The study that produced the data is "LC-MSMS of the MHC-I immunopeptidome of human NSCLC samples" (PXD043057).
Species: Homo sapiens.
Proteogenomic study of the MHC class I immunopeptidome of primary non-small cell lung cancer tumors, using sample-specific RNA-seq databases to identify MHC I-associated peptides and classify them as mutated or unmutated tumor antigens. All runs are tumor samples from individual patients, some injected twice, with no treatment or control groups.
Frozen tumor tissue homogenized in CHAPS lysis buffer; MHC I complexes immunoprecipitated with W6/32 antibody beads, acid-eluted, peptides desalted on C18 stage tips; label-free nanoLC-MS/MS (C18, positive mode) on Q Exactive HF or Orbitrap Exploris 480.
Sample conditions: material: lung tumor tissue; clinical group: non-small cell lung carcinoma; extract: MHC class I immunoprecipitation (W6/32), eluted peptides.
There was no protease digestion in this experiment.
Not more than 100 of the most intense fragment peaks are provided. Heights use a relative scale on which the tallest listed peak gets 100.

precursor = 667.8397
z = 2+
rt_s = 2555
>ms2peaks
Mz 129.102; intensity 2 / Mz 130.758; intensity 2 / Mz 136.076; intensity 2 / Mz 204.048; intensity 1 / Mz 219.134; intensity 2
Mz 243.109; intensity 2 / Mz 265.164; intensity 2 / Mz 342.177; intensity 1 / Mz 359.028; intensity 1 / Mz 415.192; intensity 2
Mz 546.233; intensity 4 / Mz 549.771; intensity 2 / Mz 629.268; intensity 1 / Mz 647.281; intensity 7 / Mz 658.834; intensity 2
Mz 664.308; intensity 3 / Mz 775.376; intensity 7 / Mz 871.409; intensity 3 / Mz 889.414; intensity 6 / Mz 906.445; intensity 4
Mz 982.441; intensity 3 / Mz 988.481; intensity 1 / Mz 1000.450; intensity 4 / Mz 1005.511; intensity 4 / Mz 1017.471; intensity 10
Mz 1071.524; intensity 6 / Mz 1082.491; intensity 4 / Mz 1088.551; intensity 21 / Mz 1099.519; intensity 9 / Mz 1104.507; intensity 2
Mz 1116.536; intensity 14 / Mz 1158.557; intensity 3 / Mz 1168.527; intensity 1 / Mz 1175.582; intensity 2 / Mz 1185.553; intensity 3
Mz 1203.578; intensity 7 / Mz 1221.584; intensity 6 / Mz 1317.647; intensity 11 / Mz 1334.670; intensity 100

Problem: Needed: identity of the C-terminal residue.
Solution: L/I, that is, leucine or isoleucine.

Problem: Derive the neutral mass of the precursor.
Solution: 1333.665 Da, which is the difference m/z − 1.00728 multiplied by 2.

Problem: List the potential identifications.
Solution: {"REEMTKNQVSL": "99%"}

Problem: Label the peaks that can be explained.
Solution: 219.134 (y2+); 342.177 (int NQV); 415.192 (b3+); 546.233 (b4+); 549.771 (b9-H2O++); 629.268 (b5-H2O+); 647.281 (b5+); 658.834 (parent-H2O++); 775.376 (b6+); 871.409 (b7-H2O+); 889.414 (b7+); 1000.450 (b8-NH3+); 1017.471 (b8+); 1088.551 (a9+); 1099.519 (b9-NH3+); 1116.536 (b9+); 1175.582 (a10+); 1203.578 (b10+); 1334.670 (parent+)

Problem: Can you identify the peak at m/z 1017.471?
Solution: Peak at m/z 1017.471, assigned b8+: the first 8 residues (REEMTKNQ), charge 1+.

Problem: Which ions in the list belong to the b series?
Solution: b3, b4, b5, b6, b7, b8, b9 and b10.